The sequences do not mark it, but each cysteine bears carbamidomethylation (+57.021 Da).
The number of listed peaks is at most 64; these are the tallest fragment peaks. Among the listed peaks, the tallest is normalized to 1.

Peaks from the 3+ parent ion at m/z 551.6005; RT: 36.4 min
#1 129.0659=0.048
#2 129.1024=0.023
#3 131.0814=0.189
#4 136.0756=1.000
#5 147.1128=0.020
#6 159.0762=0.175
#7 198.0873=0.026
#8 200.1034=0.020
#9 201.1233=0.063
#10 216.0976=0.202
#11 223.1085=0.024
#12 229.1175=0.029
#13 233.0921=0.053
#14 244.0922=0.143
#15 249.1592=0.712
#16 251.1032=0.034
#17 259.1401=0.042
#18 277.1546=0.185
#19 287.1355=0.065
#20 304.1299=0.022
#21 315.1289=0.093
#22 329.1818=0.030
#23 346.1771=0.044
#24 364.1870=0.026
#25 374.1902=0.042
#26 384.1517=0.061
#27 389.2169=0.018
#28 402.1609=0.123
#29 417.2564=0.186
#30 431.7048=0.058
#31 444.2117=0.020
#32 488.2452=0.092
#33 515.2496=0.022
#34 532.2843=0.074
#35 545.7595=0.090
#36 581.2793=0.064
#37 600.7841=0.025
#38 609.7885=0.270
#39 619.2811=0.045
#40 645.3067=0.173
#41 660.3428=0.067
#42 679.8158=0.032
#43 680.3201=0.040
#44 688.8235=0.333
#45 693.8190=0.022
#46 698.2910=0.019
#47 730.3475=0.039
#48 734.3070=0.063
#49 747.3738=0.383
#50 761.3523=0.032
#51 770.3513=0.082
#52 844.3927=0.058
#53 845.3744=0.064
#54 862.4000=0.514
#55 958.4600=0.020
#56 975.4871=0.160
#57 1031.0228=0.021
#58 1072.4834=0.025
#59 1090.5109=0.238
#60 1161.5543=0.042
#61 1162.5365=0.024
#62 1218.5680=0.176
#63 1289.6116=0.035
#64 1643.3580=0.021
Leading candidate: LYSAGADIDSQDNRK (confidence 0.99)
PTMs: none | Monoisotopic mass: 1651.7802 Da | Error: -0.3 ppm | Matched intensity: 92% | Bonds covered: 13 of 14 | Organism: Trichoplusia ni | Observed mass: 1651.780 Da | Peptide ends: one end was not made by the enzyme | Residues the ladder does not order: N13-R14
Fragment ions:
- 129.07: internal AG
- 129.10: y1-18
- 131.08: internal SA-28
- 136.08: imm Y
- 147.11: y1
- 159.08: internal SA
- 198.09: internal SQ-18
- 200.10: internal AGA
- 201.12: internal DI-28
- 216.10: internal SQ
- 223.11: internal YS-28
- 229.12: internal DI
- 233.09: internal YS-18
- 244.09: internal QD
- 249.16: a2
- 251.10: internal YS
- 277.15: b2
- 287.14: internal SAGA
- 315.13: internal AGAD
- 346.18: b3-18
- 364.19: b3
- 374.19: y6^2
- 417.26: y3
- 431.70: y7^2
- 444.21: internal IDSQ
- 488.25: y8^2
- 532.28: y4
- 545.76: y9^2
- 581.28: y10^2
- 600.78: y11-18^2
- 609.79: y11^2
- 645.31: y12^2
- 660.34: y5
- 679.82: y13-18^2
- 680.32: y13-18^2 M+1
- 688.82: y13^2
- 730.35: y6-17
- 747.37: y6
- 761.35: y14-18^2
- 770.35: y14^2
- 844.39: y7-18
- 845.37: y7-17
- 862.40: y7
- 958.46: y8-17
- 975.49: y8
- 1090.51: y9
- 1161.55: y10
- 1218.57: y11
- 1289.61: y12

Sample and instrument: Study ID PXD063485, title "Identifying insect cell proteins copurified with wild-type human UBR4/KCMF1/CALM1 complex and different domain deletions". Source organism: Trichoplusia ni. Sample conditions: strain: High Five cells; material: purified recombinant human UBR4/KCMF1/CALM1 complex with copurified insect proteins; extract: HisTrap affinity and size-exclusion purification. Proteolysis: trypsin. Instrument: Orbitrap Exploris 480, HCD.